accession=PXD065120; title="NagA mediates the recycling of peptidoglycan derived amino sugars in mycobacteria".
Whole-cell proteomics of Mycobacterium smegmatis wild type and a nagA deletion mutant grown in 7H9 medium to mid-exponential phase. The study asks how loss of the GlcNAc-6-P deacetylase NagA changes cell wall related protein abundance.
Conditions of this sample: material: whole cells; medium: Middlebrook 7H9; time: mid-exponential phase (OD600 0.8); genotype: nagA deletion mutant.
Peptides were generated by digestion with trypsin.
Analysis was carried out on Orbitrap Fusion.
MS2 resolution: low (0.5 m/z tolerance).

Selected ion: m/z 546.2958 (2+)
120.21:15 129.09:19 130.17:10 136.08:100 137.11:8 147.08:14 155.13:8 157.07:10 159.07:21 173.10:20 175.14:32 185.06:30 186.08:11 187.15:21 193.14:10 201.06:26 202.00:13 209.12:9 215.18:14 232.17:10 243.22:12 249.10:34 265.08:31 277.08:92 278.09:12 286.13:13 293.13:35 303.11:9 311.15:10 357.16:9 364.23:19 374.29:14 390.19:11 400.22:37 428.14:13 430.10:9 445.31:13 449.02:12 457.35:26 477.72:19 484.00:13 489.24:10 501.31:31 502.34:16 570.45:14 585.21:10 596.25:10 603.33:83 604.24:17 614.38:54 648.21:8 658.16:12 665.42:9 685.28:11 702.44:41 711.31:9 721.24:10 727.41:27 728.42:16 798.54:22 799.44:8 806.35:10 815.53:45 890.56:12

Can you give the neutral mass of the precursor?
From (m/z − 1.00728) × 2 we get 1090.577 Da.

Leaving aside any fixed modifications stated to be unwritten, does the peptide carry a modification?
Nope.

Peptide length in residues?
It contains 11 residues.

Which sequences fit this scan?
FELVGTAAGAR (99%)

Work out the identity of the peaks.
175.14 → y1
249.10 → a2
277.08 → b2
286.13 → y3-NH3
303.11 → y3
357.16 → y4-NH3
374.29 → y4
390.19 → b3
445.31 → y5
489.24 → b4
603.33 → y7
604.24 → y7 M+1
702.44 → y8
815.53 → y9

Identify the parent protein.
UDP-N-acetylmuramate--L-alanine ligase (murC, A0R015), residues 328 to 338.

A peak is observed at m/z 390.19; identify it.
m/z 390.19 is b3: the first 3 residues (FEL), charge 1+.

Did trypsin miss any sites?
Zero.